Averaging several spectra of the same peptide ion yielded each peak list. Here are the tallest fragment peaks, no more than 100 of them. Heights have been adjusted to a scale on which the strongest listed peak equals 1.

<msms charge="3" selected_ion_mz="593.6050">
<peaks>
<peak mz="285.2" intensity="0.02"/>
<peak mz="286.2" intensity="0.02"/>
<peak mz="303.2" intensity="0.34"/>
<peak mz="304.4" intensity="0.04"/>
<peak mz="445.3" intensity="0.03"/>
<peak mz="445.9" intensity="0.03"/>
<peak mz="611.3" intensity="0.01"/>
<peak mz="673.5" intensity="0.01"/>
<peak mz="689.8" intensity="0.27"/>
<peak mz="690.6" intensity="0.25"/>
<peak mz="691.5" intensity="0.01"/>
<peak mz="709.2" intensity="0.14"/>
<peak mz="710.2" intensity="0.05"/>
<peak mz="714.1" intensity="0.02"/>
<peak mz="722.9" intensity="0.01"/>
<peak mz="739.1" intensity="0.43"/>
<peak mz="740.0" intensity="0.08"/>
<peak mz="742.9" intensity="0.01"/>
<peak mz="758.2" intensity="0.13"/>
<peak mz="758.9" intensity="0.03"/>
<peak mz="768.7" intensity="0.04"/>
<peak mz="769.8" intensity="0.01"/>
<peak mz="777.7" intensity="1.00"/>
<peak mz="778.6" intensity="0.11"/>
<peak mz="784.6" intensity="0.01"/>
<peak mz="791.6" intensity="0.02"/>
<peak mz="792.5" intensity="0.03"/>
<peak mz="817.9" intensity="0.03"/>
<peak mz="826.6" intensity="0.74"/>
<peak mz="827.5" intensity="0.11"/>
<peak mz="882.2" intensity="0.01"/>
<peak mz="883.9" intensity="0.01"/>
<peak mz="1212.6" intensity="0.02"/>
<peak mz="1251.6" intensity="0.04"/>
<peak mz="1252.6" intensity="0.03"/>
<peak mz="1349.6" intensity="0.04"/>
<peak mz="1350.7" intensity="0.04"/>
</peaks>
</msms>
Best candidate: (me2)-VHAC(cam)VGGT(ph)SVREDQR
ID confidence: more likely than not
Other possibilities: (me2)-VHAC(cam)VGGTS(ph)VREDQR (less likely)
The site of the modification is ambiguous.
Fragment assignments, assuming the first: y2-H2O 285.2, y2 303.2, y7++ 445.3, b13-H3PO4++ 689.8, b7 or y13-H3PO4++ 709.2, b13++ 739.1, y13++ 758.2, y14-H3PO4++ 777.7, b8-H3PO4 792.5, y14++ 826.6

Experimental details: Sample organism: Arabidopsis thaliana. Which fragmentation method? CID. The fragment scans are low resolution (about ±0.5 m/z).